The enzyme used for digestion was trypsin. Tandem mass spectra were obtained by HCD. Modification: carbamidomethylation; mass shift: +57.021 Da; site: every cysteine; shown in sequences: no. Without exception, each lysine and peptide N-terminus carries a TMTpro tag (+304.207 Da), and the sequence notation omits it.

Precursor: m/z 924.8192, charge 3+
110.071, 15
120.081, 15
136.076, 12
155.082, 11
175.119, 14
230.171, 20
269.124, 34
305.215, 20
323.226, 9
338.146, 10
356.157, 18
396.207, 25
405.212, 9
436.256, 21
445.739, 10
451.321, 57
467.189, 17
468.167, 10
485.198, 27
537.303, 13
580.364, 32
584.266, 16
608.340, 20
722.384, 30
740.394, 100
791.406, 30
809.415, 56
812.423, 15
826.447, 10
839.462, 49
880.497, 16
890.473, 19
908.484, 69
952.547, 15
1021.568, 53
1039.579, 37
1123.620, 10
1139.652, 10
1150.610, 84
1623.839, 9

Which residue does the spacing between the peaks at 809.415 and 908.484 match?
Difference 99.069, in line with valine (V) (residue mass 99.068).

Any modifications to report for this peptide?
No, there is none to report.

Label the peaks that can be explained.
  451.321 y1+ +K
  580.364 y2+ +E
  740.394 y3+ +C
  839.462 y4+ +V
  952.547 y5+ +L
  1039.579 y6+ +S
  436.256 b1+ +M
  537.303 b2+ +T
  608.340 b3+ +A
  722.384 b4+ +N
  809.415 b5+ +S
  908.484 b6+ +V
  1021.568 b7+ +L
  1150.610 b8+ +E
  791.406 b5-H2O+
  890.473 b6-H2O+
  155.082 int. PG
  269.124 int. PGN
  356.157 int. PGNS
  485.198 int. PGNSE
  584.266 int. PGNSEV
  305.215 intact tag

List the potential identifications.
MTANSVLEPGNSEVSLVCEK, 0.99